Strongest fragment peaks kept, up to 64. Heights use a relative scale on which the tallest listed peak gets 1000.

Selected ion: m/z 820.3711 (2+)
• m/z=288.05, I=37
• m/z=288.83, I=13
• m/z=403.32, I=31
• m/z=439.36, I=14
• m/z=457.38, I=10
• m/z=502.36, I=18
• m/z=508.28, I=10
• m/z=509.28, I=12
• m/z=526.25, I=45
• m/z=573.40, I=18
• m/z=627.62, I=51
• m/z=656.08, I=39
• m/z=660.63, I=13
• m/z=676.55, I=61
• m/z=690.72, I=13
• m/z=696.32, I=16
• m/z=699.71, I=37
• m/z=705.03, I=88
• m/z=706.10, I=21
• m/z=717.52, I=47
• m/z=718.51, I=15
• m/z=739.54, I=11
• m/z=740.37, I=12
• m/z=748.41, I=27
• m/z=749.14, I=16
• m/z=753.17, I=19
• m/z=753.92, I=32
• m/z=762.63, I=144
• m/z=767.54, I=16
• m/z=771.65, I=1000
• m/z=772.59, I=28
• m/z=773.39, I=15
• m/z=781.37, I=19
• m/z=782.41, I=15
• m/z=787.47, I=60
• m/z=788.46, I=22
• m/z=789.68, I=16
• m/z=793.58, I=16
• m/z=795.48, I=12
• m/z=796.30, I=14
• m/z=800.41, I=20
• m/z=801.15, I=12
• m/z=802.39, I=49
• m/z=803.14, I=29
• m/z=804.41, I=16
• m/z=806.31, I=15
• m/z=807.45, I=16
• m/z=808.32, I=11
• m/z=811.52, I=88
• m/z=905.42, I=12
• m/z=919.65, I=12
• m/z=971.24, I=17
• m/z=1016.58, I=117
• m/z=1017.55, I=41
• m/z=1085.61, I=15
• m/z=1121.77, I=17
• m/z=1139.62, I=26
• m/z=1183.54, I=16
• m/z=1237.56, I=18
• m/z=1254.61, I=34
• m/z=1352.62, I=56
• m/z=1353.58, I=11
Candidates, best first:
1. SGSGPAS[Phospho]PTTGSAVDIR (99%)
Modifications: phosphorylation on S7; Theoretical neutral mass: 1638.7250 Da; Precursor mass error: +1.6 ppm; Intensity explained: 62%; From protein: AHNAK nucleoprotein (Ahnak, E9Q616); Measured neutral mass: 1638.728 Da; Stretches of unproven order: S1-G2, P5-S7, P8-T10, G11-V14, I16-R17
Annotated peaks: 771.65 prec-H3PO4^2+ | 1016.58 y10 | 811.52 prec-H2O^2+ | 705.03 y14^2+ | 676.55 y13^2+ | 1352.62 b15 | 717.52 y7 | 526.25 b7-H3PO4 | 1017.55 y10 iso1 | 656.08 y14-H3PO4^2+ | 403.32 y3 | 748.41 y15^2+ | 1139.62 b14-H3PO4 | 718.51 y7 iso1 | 1085.61 y11-H3PO4 | 1353.58 b15 iso1

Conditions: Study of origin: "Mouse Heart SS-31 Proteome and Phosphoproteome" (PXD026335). Species of origin: Mus musculus. Sample details: material: heart; extract: phosphopeptide enrichment (Fe-IMAC); method: LTQ Orbitrap Velos, CID ion trap MS/MS. enzyme=trypsin. The spectra were recorded with CID fragmentation. The fragment scans are low resolution (about ±0.5 m/z).